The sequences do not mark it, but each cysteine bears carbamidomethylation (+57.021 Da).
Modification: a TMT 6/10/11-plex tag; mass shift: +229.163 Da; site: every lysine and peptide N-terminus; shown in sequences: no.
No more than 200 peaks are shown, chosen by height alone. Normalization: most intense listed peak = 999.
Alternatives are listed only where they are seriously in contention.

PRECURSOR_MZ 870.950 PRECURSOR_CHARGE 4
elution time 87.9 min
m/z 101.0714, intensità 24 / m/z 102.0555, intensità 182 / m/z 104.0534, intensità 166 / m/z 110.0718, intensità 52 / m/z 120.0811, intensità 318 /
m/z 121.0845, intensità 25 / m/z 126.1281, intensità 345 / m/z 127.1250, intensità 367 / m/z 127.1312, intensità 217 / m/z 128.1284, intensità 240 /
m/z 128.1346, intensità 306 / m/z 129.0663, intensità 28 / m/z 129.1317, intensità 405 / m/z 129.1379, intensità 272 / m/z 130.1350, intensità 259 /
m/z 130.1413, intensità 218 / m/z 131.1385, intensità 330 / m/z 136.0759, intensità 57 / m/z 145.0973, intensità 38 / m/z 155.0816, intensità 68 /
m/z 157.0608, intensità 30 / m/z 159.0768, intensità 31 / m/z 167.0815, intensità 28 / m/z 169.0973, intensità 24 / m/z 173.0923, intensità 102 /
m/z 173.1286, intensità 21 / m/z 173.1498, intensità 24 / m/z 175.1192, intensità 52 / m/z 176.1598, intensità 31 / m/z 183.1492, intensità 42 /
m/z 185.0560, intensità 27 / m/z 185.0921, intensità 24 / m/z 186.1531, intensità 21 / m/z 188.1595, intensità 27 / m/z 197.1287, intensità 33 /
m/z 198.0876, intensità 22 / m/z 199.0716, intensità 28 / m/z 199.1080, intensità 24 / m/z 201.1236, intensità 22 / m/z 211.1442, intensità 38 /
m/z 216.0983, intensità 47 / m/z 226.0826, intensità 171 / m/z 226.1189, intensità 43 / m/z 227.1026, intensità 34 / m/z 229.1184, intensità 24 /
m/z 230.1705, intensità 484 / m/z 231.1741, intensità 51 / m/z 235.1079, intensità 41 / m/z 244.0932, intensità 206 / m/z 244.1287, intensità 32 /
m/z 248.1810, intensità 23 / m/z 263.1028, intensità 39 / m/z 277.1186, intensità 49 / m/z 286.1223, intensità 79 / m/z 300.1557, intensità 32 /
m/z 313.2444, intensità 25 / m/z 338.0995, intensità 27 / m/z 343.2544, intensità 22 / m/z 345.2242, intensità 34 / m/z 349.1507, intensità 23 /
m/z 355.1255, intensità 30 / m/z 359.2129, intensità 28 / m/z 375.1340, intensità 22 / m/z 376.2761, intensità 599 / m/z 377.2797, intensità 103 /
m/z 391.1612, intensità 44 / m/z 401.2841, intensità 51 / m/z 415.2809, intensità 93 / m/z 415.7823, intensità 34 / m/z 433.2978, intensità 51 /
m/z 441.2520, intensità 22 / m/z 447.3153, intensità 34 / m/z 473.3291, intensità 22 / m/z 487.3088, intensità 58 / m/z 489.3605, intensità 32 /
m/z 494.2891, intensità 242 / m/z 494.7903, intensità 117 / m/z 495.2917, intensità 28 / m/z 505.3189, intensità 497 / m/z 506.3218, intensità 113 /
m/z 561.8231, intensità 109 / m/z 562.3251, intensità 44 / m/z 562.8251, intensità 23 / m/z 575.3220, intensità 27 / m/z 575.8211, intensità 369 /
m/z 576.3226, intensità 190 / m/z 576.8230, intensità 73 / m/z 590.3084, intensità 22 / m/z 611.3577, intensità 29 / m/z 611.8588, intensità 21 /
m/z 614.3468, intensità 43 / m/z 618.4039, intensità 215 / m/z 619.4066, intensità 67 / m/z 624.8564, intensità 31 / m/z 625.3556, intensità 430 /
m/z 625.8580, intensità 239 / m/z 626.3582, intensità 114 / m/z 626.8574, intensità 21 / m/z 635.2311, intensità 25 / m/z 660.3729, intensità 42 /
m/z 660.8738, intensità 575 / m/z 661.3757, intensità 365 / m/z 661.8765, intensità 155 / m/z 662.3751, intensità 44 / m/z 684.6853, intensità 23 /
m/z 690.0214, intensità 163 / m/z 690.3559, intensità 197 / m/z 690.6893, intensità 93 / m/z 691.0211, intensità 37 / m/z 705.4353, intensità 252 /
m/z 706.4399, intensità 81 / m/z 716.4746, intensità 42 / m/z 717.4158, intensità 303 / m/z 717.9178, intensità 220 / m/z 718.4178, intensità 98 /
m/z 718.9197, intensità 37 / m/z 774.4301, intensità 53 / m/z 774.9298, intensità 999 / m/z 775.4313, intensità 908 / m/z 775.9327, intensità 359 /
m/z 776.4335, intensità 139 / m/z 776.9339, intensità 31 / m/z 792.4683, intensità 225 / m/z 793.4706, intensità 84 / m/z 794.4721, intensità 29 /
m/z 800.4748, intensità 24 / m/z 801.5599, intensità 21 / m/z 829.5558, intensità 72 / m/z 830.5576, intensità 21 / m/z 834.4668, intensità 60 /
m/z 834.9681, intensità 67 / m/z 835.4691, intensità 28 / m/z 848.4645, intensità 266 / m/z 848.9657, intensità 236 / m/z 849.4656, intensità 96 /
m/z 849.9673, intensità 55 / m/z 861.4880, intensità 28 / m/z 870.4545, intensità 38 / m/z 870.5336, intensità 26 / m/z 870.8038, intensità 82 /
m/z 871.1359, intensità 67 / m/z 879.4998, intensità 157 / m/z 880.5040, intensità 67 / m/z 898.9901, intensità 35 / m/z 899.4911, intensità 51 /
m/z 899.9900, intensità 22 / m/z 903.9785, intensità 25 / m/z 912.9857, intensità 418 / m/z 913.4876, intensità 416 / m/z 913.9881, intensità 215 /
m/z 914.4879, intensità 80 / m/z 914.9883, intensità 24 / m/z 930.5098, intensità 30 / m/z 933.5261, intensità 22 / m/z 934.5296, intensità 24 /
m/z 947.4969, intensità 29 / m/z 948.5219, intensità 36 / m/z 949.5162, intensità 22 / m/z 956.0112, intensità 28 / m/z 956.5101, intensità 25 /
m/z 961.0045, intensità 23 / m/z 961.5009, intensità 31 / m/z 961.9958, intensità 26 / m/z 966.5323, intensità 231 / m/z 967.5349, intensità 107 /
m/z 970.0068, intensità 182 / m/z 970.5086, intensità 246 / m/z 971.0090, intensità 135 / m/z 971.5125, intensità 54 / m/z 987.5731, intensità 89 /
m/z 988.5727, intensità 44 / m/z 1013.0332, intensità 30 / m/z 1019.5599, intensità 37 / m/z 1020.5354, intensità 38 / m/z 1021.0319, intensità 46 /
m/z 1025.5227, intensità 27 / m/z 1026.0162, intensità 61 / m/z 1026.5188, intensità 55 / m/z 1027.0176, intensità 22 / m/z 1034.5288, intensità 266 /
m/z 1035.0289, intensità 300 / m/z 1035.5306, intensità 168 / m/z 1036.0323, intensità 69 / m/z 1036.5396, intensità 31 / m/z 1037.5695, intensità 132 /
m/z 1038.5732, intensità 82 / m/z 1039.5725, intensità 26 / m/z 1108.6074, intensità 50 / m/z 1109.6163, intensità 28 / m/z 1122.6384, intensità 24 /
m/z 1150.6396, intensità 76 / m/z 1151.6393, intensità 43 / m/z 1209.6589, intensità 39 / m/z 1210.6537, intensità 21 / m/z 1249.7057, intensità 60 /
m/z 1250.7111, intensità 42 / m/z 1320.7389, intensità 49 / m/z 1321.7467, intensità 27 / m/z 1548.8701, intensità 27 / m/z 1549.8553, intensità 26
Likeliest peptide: EKLCYVALDFENEMATAASSSSLEK
P(correct): 90%
Mods: only the fixed ones
Theoretical neutral mass: 3479.7773 Da
Explained intensity: 37%
Bond coverage: 13 of 24
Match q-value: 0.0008
Observed mass: 3479.771 Da
Order not shown by the fragments: C4-A15
Peak assignments:
immonium E	102.0555
immonium M	104.0534
immonium F	120.0811
immonium F M+1	121.0845
reporter ion	126.1281
reporter ion	127.1250
reporter ion	127.1312
reporter ion	128.1284
reporter ion	128.1346
reporter ion	129.1317
reporter ion	129.1379
reporter ion	130.1350
reporter ion	130.1413
reporter ion	131.1385
immonium Y	136.0759
int ATA-H2O	226.1189
intact tag	230.1705
intact tag M+1	231.1741
int ATA	244.1287
int ALD	300.1557
b_1	359.2129
int NEM	375.1340
y_1	376.2761
y_1 M+1	377.2797
int FEN	391.1612
b_3^2	415.2809
b_3^2 M+1	415.7823
y_2-H2O	487.3088
y_2	505.3189
y_2 M+1	506.3218
y_3	618.4039
y_3 M+1	619.4066
y_4	705.4353
y_4 M+1	706.4399
b_2	716.4746
y_5	792.4683
y_5 M+1	793.4706
y_5 M+2	794.4721
a_3	801.5599
b_3	829.5558
b_3 M+1	830.5576
y_6-H2O	861.4880
y_6	879.4998
y_6 M+1	880.5040
y_7-H2O	948.5219
y_7	966.5323
y_7 M+1	967.5349
y_8-H2O	1019.5599
y_8-NH3	1020.5354
y_8	1037.5695
y_8 M+1	1038.5732
y_8 M+2	1039.5725
y_9	1108.6074
y_9 M+1	1109.6163
y_10	1209.6589
y_10 M+1	1210.6537

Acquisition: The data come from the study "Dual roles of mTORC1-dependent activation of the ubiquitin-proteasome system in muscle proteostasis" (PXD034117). Sample origin: Mus musculus. Recorded for this sample: material: skeletal muscle. Digestion enzyme: trypsin. Spectra were acquired on Q Exactive HF.